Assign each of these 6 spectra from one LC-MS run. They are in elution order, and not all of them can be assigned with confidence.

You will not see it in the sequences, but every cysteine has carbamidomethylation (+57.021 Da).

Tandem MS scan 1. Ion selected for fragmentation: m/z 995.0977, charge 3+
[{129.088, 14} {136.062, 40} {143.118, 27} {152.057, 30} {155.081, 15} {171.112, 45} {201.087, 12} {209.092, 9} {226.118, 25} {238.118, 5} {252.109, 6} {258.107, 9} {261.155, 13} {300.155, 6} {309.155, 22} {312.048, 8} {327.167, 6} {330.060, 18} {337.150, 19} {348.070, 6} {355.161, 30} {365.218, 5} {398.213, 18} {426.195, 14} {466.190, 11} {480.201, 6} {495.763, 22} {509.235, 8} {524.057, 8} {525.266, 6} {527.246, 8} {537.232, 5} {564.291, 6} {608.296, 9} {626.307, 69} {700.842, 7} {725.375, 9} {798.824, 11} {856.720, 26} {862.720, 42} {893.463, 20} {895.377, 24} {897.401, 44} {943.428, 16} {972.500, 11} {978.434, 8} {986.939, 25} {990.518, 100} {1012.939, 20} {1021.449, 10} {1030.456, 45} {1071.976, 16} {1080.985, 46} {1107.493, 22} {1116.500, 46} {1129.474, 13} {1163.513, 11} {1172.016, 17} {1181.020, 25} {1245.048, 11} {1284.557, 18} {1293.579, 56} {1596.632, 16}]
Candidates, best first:
  VAEPGAEATSSTGEES(ph)GSEHPPAVPMHNK 50%
  VAEPGAEATSST(ph)GEESGSEHPPAVPMHNK 25%
  VAEPGAEATSSTGEESGS(ph)EHPPAVPMHNK 15%
  VAEPGAEATSS(ph)TGEESGSEHPPAVPMHNK 5%
Same sequence; the site is what is uncertain.
Taxon: Homo sapiens
Measured neutral mass: 2982.271 Da
Peak labels for the leading candidate:
[{129.088, 14} [unassigned] {136.062, 40} [unassigned] {143.118, 27} [a2] {152.057, 30} [unassigned] {155.081, 15} [int(PG)] {171.112, 45} [b2] {201.087, 12} [int(AE)] {209.092, 9} [unassigned] {226.118, 25} [int(PGA)] {238.118, 5} [unassigned] {252.109, 6} [int(HN)] {258.107, 9} [int(GAE)] {261.155, 13} [y2] {300.155, 6} [b3] {309.155, 22} [unassigned] {312.048, 8} [unassigned] {327.167, 6} [unassigned] {330.060, 18} [unassigned] {337.150, 19} [unassigned] {348.070, 6} [unassigned] {355.161, 30} [int(AEPG)] {365.218, 5} [int(PPAV)] {398.213, 18} [y3] {426.195, 14} [int(PGAEA)] {466.190, 11} [unassigned] {480.201, 6} [int(PMHN)] {495.763, 22} [y9^2] {509.235, 8} [unassigned] {524.057, 8} [unassigned] {525.266, 6} [b6] {527.246, 8} [int(PGAEAT)] {537.232, 5} [unassigned] {564.291, 6} [y10^2] {608.296, 9} [unassigned] {626.307, 69} [y5] {700.842, 7} [y13^2] {725.375, 9} [y6] {798.824, 11} [unassigned] {856.720, 26} [unassigned] {862.720, 42} [unassigned] {893.463, 20} [y8] {895.377, 24} [y26^3] {897.401, 44} [unassigned] {943.428, 16} [y18-H3PO4^2] {972.500, 11} [unassigned] {978.434, 8} [unassigned] {986.939, 25} [y19-H3PO4^2] {990.518, 100} [y9] {1012.939, 20} [unassigned] {1021.449, 10} [unassigned] {1030.456, 45} [y20-H3PO4^2] {1071.976, 16} [unassigned] {1080.985, 46} [unassigned] {1107.493, 22} [unassigned] {1116.500, 46} [y22-H3PO4^2] {1129.474, 13} [unassigned] {1163.513, 11} [unassigned] {1172.016, 17} [unassigned] {1181.020, 25} [y23-H3PO4^2] {1245.048, 11} [y25-H3PO4^2] {1284.557, 18} [unassigned] {1293.579, 56} [y26-H3PO4^2] {1596.632, 16} [unassigned]]

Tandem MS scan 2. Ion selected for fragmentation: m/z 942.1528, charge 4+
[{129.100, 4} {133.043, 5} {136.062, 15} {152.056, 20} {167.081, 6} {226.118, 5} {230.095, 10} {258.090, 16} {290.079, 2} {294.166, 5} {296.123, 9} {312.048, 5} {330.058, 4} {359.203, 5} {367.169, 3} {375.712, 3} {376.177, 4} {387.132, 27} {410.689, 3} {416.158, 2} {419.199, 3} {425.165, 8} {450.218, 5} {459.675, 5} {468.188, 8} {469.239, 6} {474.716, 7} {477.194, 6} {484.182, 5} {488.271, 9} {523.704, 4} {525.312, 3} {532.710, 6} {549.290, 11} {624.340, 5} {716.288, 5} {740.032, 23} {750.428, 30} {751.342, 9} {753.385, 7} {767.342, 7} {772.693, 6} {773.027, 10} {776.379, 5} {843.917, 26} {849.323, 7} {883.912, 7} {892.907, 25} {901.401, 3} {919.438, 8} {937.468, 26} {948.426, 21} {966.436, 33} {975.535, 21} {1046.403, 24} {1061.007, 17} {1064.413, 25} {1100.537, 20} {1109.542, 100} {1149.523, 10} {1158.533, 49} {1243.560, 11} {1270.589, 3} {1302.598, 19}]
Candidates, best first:
  RHS(ph)SVSDSQPCEPPSVGTEYSQGAS(ph)PQPQHQLK 40%
  RHSS(ph)VSDSQPCEPPSVGTEYSQGAS(ph)PQPQHQLK 40%
  RHSSVS(ph)DSQPCEPPSVGTEYSQGAS(ph)PQPQHQLK 5%
  other 15%
Same sequence; the site is what is uncertain.
Taxon: Homo sapiens
Measured neutral mass: 3764.582 Da
Peak labels for the leading candidate:
[{129.100, 4} [y1-H2O] {133.043, 5} [imm(C(cam))] {136.062, 15} [unassigned] {152.056, 20} [unassigned] {167.081, 6} [unassigned] {226.118, 5} [int(QP)] {230.095, 10} [int(PC-CO)] {258.090, 16} [int(PC)] {290.079, 2} [int(CE)] {294.166, 5} [b2] {296.123, 9} [unassigned] {312.048, 5} [unassigned] {330.058, 4} [unassigned] {359.203, 5} [unassigned] {367.169, 3} [unassigned] {375.712, 3} [y6^2] {376.177, 4} [b7-H3PO4^2] {387.132, 27} [int(PCE)] {410.689, 3} [unassigned] {416.158, 2} [b7-H2O^2] {419.199, 3} [unassigned] {425.165, 8} [b7^2] {450.218, 5} [b4-H3PO4] {459.675, 5} [b8-H2O^2] {468.188, 8} [unassigned] {469.239, 6} [unassigned] {474.716, 7} [unassigned] {477.194, 6} [unassigned] {484.182, 5} [b12^3] {488.271, 9} [y8^2] {523.704, 4} [b9-H2O^2] {525.312, 3} [y4] {532.710, 6} [b9^2] {549.290, 11} [b5-H3PO4] {624.340, 5} [unassigned] {716.288, 5} [b6-H2O] {740.032, 23} [unassigned] {750.428, 30} [y6] {751.342, 9} [b7-H3PO4] {753.385, 7} [unassigned] {767.342, 7} [unassigned] {772.693, 6} [y21^3] {773.027, 10} [y21^3 M+1] {776.379, 5} [unassigned] {843.917, 26} [unassigned] {849.323, 7} [b7] {883.912, 7} [unassigned] {892.907, 25} [unassigned] {901.401, 3} [y24^3] {919.438, 8} [y17-H3PO4^2] {937.468, 26} [unassigned] {948.426, 21} [unassigned] {966.436, 33} [b9-H3PO4] {975.535, 21} [y8] {1046.403, 24} [b9-H2O] {1061.007, 17} [unassigned] {1064.413, 25} [b9] {1100.537, 20} [unassigned] {1109.542, 100} [y21-H3PO4^2] {1149.523, 10} [y21-H2O^2] {1158.533, 49} [y21^2] {1243.560, 11} [unassigned] {1270.589, 3} [y11] {1302.598, 19} [y24-H3PO4^2]]

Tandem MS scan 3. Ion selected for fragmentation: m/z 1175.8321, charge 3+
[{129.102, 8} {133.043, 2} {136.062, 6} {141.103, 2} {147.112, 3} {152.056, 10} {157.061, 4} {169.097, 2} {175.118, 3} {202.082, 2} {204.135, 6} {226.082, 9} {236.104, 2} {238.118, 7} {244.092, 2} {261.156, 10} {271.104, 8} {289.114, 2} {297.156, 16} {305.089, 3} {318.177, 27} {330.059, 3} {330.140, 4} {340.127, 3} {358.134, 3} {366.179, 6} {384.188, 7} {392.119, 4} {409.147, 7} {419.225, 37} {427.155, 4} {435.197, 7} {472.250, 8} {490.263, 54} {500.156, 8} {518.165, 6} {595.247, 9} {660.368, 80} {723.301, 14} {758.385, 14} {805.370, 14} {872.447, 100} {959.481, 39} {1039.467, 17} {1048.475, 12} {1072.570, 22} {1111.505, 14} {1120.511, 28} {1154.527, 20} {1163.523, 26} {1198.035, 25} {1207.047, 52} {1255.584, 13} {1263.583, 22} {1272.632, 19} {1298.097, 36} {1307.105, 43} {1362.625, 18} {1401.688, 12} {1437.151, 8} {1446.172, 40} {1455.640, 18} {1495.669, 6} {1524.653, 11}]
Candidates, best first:
  GGSSCSPAQS(ph)LSSGSGSGGGGGHQEAELSPDGIATGGGK 40%
  GGSSCSPAQSLS(ph)SGSGSGGGGGHQEAELSPDGIATGGGK 15%
  GGSSCSPAQSLSS(ph)GSGSGGGGGHQEAELSPDGIATGGGK 10%
  GGSSCS(ph)PAQSLSSGSGSGGGGGHQEAELSPDGIATGGGK 10%
  other 25%
Same sequence; the site is what is uncertain.
Measured neutral mass: 3524.474 Da
Peak labels for the leading candidate:
[{129.102, 8} [y1-H2O] {133.043, 2} [imm(C(cam))] {136.062, 6} [unassigned] {141.103, 2} [int(PA-CO)] {147.112, 3} [y1] {152.056, 10} [unassigned] {157.061, 4} [unassigned] {169.097, 2} [int(PA)] {175.118, 3} [unassigned] {202.082, 2} [b3] {204.135, 6} [y2] {226.082, 9} [unassigned] {236.104, 2} [unassigned] {238.118, 7} [unassigned] {244.092, 2} [unassigned] {261.156, 10} [y3] {271.104, 8} [b4-H2O] {289.114, 2} [b4] {297.156, 16} [int(PAQ)] {305.089, 3} [unassigned] {318.177, 27} [y4] {330.059, 3} [unassigned] {330.140, 4} [unassigned] {340.127, 3} [unassigned] {358.134, 3} [unassigned] {366.179, 6} [unassigned] {384.188, 7} [int(SPAQ)] {392.119, 4} [unassigned] {409.147, 7} [int(QS(ph)L)] {419.225, 37} [y5] {427.155, 4} [unassigned] {435.197, 7} [unassigned] {472.250, 8} [y6-H2O] {490.263, 54} [y6] {500.156, 8} [unassigned] {518.165, 6} [b6-H2O] {595.247, 9} [unassigned] {660.368, 80} [y8] {723.301, 14} [unassigned] {758.385, 14} [unassigned] {805.370, 14} [unassigned] {872.447, 100} [y10] {959.481, 39} [y11] {1039.467, 17} [unassigned] {1048.475, 12} [unassigned] {1072.570, 22} [y12] {1111.505, 14} [y26-H2O^2] {1120.511, 28} [y26^2] {1154.527, 20} [unassigned] {1163.523, 26} [unassigned] {1198.035, 25} [unassigned] {1207.047, 52} [unassigned] {1255.584, 13} [y29-NH3^2] {1263.583, 22} [unassigned] {1272.632, 19} [y14] {1298.097, 36} [unassigned] {1307.105, 43} [unassigned] {1362.625, 18} [y31-H3PO4^2] {1401.688, 12} [y15] {1437.151, 8} [unassigned] {1446.172, 40} [unassigned] {1455.640, 18} [unassigned] {1495.669, 6} [y33^2] {1524.653, 11} [unassigned]]

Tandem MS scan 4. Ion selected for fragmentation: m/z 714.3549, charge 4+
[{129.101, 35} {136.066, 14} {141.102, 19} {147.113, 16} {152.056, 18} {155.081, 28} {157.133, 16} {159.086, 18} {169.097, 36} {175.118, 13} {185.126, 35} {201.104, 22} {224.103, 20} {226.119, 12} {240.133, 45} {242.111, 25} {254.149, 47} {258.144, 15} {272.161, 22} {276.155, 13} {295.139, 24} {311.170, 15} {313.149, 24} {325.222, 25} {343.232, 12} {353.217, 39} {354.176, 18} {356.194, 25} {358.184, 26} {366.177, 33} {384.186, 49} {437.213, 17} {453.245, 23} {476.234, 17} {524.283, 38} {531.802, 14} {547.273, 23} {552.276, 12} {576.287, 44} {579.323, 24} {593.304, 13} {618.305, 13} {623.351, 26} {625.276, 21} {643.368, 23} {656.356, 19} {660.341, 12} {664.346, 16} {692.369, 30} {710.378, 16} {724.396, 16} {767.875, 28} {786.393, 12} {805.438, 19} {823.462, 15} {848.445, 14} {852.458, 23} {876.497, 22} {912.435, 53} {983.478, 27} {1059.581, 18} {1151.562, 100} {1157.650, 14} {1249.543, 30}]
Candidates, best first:
  LASVPAGGAVAVSAAPGSAAPAAGS(ph)APAAAEEK 90%
Molecular formula: C119H197N34O45P
Taxon: Homo sapiens
Measured neutral mass: 2853.390 Da
Peak labels:
[{129.101, 35} [y1-H2O] {136.066, 14} [unassigned] {141.102, 19} [int(PA-CO)] {147.113, 16} [y1] {152.056, 18} [unassigned] {155.081, 28} [int(PG)] {157.133, 16} [a2] {159.086, 18} [unassigned] {169.097, 36} [int(PA)] {175.118, 13} [unassigned] {185.126, 35} [b2] {201.104, 22} [unassigned] {224.103, 20} [int(PGS-H2O)] {226.119, 12} [int(PAG)] {240.133, 45} [int(AAP)] {242.111, 25} [int(PGS)] {254.149, 47} [b3-H2O] {258.144, 15} [y2-H2O] {272.161, 22} [b3] {276.155, 13} [y2] {295.139, 24} [unassigned] {311.170, 15} [int(AAPA)] {313.149, 24} [int(APGS)] {325.222, 25} [unassigned] {343.232, 12} [unassigned] {353.217, 39} [b4-H2O] {354.176, 18} [int(PAGGA)] {356.194, 25} [unassigned] {358.184, 26} [y7^2] {366.177, 33} [unassigned] {384.186, 49} [int(PGSAA)] {437.213, 17} [unassigned] {453.245, 23} [int(PAGGAV)] {476.234, 17} [y4] {524.283, 38} [unassigned] {531.802, 14} [unassigned] {547.273, 23} [y5] {552.276, 12} [unassigned] {576.287, 44} [y13-H3PO4^2] {579.323, 24} [unassigned] {593.304, 13} [unassigned] {618.305, 13} [y6] {623.351, 26} [unassigned] {625.276, 21} [y13^2] {643.368, 23} [unassigned] {656.356, 19} [unassigned] {660.341, 12} [unassigned] {664.346, 16} [unassigned] {692.369, 30} [unassigned] {710.378, 16} [unassigned] {724.396, 16} [b9] {767.875, 28} [y18-H3PO4^2] {786.393, 12} [y8] {805.438, 19} [unassigned] {823.462, 15} [b10] {848.445, 14} [unassigned] {852.458, 23} [unassigned] {876.497, 22} [b11-H2O] {912.435, 53} [y10-H3PO4] {983.478, 27} [y11-H3PO4] {1059.581, 18} [unassigned] {1151.562, 100} [y13-H3PO4] {1157.650, 14} [unassigned] {1249.543, 30} [y13]]

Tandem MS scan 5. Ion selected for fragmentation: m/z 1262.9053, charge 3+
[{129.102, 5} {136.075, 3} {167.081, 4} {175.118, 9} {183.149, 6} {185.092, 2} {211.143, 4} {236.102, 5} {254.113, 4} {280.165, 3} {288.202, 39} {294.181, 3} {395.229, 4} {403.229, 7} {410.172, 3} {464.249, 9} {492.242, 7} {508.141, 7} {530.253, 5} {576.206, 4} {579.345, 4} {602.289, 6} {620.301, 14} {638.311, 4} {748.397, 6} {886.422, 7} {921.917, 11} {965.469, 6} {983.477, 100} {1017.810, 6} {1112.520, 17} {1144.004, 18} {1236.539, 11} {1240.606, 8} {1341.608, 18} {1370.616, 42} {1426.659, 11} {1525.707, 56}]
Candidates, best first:
  SSS(ph)PSPLPTLGPLWGTNGDGDETAEKEPPAAEDDIR 45%
  SSSPS(ph)PLPTLGPLWGTNGDGDETAEKEPPAAEDDIR 30%
  SS(ph)SPSPLPTLGPLWGTNGDGDETAEKEPPAAEDDIR 10%
  S(ph)SSPSPLPTLGPLWGTNGDGDETAEKEPPAAEDDIR 5%
Same sequence; the site is what is uncertain.
Taxon: Homo sapiens
Measured neutral mass: 3785.694 Da
Peak labels for the leading candidate:
[{129.102, 5} [unassigned] {136.075, 3} [unassigned] {167.081, 4} [int(PS-H2O)] {175.118, 9} [y1] {183.149, 6} [int(PL-CO)] {185.092, 2} [int(PS)] {211.143, 4} [int(PL)] {236.102, 5} [unassigned] {254.113, 4} [unassigned] {280.165, 3} [unassigned] {288.202, 39} [y2] {294.181, 3} [unassigned] {395.229, 4} [int(PSPL)] {403.229, 7} [y3] {410.172, 3} [unassigned] {464.249, 9} [unassigned] {492.242, 7} [y9^2] {508.141, 7} [b5-H2O] {530.253, 5} [unassigned] {576.206, 4} [unassigned] {579.345, 4} [int(PLPTLG)] {602.289, 6} [unassigned] {620.301, 14} [unassigned] {638.311, 4} [b7-H3PO4] {748.397, 6} [unassigned] {886.422, 7} [y8] {921.917, 11} [y17^2] {965.469, 6} [y9-H2O] {983.477, 100} [y9] {1017.810, 6} [unassigned] {1112.520, 17} [y10] {1144.004, 18} [y22^2] {1236.539, 11} [unassigned] {1240.606, 8} [y11] {1341.608, 18} [unassigned] {1370.616, 42} [y26^2] {1426.659, 11} [unassigned] {1525.707, 56} [unassigned]]

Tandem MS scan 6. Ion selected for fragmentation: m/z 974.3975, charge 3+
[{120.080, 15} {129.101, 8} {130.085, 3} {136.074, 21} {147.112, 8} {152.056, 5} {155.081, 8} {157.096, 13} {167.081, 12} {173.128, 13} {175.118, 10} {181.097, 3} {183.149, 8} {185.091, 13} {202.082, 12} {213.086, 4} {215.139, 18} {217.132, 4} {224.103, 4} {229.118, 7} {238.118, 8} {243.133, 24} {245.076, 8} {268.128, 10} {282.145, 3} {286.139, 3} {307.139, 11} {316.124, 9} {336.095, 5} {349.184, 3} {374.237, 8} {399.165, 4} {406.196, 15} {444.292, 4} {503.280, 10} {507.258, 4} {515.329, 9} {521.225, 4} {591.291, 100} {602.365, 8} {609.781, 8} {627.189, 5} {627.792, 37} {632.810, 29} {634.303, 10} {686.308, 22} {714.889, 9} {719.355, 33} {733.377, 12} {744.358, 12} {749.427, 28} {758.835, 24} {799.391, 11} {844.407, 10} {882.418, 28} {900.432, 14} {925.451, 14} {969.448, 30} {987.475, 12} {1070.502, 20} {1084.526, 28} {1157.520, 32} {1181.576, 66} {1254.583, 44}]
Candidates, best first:
  NSNMSDEFISLS(ph)PGT(ph)PPSTLSSSSYR 45%
  NSNMS(ph)DEFISLSPGT(ph)PPSTLSSSSYR 20%
  NSNMSDEFIS(ph)LSPGT(ph)PPSTLSSSSYR 15%
  NSNMS(ph)DEFISLS(ph)PGTPPSTLSSSSYR 5%
  other 15%
Same sequence; the site is what is uncertain.
Taxon: Homo sapiens
Measured neutral mass: 2920.171 Da
Peak labels for the leading candidate:
[{120.080, 15} [imm(F)] {129.101, 8} [unassigned] {130.085, 3} [unassigned] {136.074, 21} [imm(Y)] {147.112, 8} [unassigned] {152.056, 5} [unassigned] {155.081, 8} [int(PG)] {157.096, 13} [int(PS-CO)] {167.081, 12} [int(PS-H2O)] {173.128, 13} [unassigned] {175.118, 10} [y1] {181.097, 3} [unassigned] {183.149, 8} [unassigned] {185.091, 13} [int(PS)] {202.082, 12} [b2] {213.086, 4} [unassigned] {215.139, 18} [int(TL)] {217.132, 4} [unassigned] {224.103, 4} [unassigned] {229.118, 7} [unassigned] {238.118, 8} [unassigned] {243.133, 24} [unassigned] {245.076, 8} [int(DE)] {268.128, 10} [int(PST-H2O)] {282.145, 3} [int(PPS)] {286.139, 3} [int(PST)] {307.139, 11} [unassigned] {316.124, 9} [b3] {336.095, 5} [int(PGT(ph))] {349.184, 3} [unassigned] {374.237, 8} [unassigned] {399.165, 4} [unassigned] {406.196, 15} [unassigned] {444.292, 4} [unassigned] {503.280, 10} [unassigned] {507.258, 4} [unassigned] {515.329, 9} [unassigned] {521.225, 4} [unassigned] {591.291, 100} [y11^2] {602.365, 8} [unassigned] {609.781, 8} [unassigned] {627.189, 5} [unassigned] {627.792, 37} [unassigned] {632.810, 29} [y12-H3PO4^2] {634.303, 10} [unassigned] {686.308, 22} [y6] {714.889, 9} [unassigned] {719.355, 33} [unassigned] {733.377, 12} [unassigned] {744.358, 12} [unassigned] {749.427, 28} [unassigned] {758.835, 24} [y14^2] {799.391, 11} [y7] {844.407, 10} [unassigned] {882.418, 28} [unassigned] {900.432, 14} [y8] {925.451, 14} [unassigned] {969.448, 30} [unassigned] {987.475, 12} [y9] {1070.502, 20} [unassigned] {1084.526, 28} [y10] {1157.520, 32} [unassigned] {1181.576, 66} [y11] {1254.583, 44} [unassigned]]

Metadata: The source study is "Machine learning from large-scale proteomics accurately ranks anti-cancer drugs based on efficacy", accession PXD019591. Sample: Homo sapiens. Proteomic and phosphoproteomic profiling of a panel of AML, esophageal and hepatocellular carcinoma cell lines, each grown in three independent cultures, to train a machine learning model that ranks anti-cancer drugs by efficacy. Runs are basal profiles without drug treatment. The sample: material: cancer cell line. Digest: trypsin. MS used: Q Exactive Plus.